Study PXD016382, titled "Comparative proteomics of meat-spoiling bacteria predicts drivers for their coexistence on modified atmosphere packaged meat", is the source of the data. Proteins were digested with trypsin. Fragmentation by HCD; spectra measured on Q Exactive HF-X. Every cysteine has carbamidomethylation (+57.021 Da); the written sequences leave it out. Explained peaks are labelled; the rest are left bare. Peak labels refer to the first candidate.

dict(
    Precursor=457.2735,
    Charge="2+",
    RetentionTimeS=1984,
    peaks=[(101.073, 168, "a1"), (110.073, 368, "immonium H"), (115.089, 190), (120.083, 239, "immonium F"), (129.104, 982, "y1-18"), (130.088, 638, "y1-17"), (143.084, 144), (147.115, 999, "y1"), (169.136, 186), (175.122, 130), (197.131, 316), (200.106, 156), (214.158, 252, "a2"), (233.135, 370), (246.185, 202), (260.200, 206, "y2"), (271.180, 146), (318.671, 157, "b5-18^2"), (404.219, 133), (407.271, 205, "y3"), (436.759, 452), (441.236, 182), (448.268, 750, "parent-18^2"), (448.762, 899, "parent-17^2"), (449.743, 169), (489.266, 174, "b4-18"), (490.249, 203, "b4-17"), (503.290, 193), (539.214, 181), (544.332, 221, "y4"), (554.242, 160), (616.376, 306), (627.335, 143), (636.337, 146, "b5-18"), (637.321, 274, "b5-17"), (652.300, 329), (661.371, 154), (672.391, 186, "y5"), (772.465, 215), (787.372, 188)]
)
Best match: QIQHFLK, probability 99%
Modifications: none; Formula: C43H68N12O10; Precursor mass error: +15.6 ppm; Explained intensity: 60%; Bonds covered: 5 of 6; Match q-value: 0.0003; From protein: Catalase (RAK27_11075, A0AAW9JRT4); Residues: 462-468; Taxon: Carnobacterium maltaromaticum; Order not fixed by the main ion series: Q1-I2
Likely also present: AAGVIVAADK, 2+, precursor 457.78. Ions: 143.084 [b2] | 200.106 [b3] | 404.219 [y4] | 503.290 [y5] | 616.376 [y6] | 772.465 [y8]